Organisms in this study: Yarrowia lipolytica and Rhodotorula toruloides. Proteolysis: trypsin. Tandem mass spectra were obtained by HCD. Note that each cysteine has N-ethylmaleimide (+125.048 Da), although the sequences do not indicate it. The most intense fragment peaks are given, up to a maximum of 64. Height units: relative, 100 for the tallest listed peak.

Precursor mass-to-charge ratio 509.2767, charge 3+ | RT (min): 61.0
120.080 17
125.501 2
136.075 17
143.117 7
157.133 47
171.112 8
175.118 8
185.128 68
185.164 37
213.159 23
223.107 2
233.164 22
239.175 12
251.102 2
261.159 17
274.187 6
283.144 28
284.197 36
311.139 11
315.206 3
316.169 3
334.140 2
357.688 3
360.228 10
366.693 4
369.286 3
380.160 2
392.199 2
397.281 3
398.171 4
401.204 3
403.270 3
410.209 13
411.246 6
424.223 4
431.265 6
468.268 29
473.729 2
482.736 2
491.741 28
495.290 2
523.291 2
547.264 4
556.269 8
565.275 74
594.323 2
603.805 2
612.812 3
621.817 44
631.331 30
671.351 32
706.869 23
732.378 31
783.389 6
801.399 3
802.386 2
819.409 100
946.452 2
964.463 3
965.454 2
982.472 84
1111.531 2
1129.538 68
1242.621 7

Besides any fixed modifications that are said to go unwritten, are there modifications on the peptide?
None to report.

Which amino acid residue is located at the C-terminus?
R, arginine.

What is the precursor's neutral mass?
1524.808 Da. Working: subtract the proton mass 1.00728 from the m/z, then multiply by 3.

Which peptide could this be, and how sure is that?
1) IAVIFYSTYGHVR (0.99)

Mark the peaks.
120.080 immonium F
136.075 immonium Y
143.117 int AV-CO
157.133 a2
171.112 int AV
175.118 y1
185.128 b2
185.164 int VI-CO
213.159 int VI
223.107 int YS-CO
233.164 int IF-CO
251.102 int YS
261.159 int IF
274.187 y2
283.144 int FY-CO
284.197 b3
311.139 int FY
316.169 y5(2+)
357.688 y6-H2O(2+)
360.228 int VIF
366.693 y6(2+)
369.286 a4
380.160 int FYS-H2O
397.281 b4
398.171 int FYS
401.204 y7-H2O(2+)
410.209 y7(2+)
411.246 y3
424.223 int IFY
431.265 int AVIF
468.268 y4
482.736 y8-H2O(2+)
491.741 y8(2+)
523.291 int VIFY
556.269 y9-H2O(2+)
565.275 y9(2+)
612.812 y10-H2O(2+)
621.817 y10(2+)
631.331 y5
671.351 y11(2+)
706.869 y12(2+)
732.378 y6
801.399 y7-H2O
802.386 y7-NH3
819.409 y7
964.463 y8-H2O
965.454 y8-NH3
982.472 y8
1111.531 y9-H2O
1129.538 y9
1242.621 y10

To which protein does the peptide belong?
GDP/GTP exchange factor Sec2p (Rt10032_c09g3883, A0A511KJ09, Rhodotorula toruloides), residues 850 to 862 (other genes whose proteins hold it: 2).

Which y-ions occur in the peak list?
y1, y2, y3, y4, y5, y6, y7, y8, y9, y10, y11 and y12.

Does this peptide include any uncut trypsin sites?
No.

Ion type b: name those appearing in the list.
b2, b3 and b4.